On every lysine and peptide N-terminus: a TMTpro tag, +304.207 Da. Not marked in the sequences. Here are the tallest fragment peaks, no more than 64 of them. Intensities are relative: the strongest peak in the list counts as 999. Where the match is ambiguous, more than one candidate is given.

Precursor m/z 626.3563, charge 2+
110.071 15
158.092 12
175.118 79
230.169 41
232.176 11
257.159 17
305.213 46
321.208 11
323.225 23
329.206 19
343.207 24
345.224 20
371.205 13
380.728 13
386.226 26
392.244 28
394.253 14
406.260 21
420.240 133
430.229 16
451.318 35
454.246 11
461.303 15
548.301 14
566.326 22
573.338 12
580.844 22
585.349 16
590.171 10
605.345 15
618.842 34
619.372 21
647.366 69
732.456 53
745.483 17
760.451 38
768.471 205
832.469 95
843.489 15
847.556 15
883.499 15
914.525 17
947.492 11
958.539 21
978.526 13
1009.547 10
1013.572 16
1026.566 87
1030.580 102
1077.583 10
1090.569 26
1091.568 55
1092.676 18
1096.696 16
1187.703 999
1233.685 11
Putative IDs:
- N(deam)GAVIM(ox)AVR (very strong)
Monoisotopic mass: 1250.6977 Da | Precursor mass error: +0.2 ppm | Cleavages seen: 7 of 8 | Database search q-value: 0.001 | Protein's organism: Mus musculus | Observed mass: 1250.698 Da
Fragment annotation: 158.092 y1-NH3+, 175.118 y1+, 257.159 y2-NH3+, 305.213 intact tag, 345.224 y3+, 392.244 a1+, 420.240 b1+, 548.301 b3+, 605.345 y5+, 619.372 a4+, 647.366 b4+, 732.456 a5+, 760.451 b5+, 768.471 y8-CH4SO+, 832.469 y8+, 843.489 b6-CH4SO+, 914.525 b7-CH4SO+, 978.526 b7+, 1077.583 b8+

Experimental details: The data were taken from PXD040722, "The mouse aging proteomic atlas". This sample is of Mus musculus origin. For digestion, trypsin was used. Instrument = Orbitrap Fusion Lumos.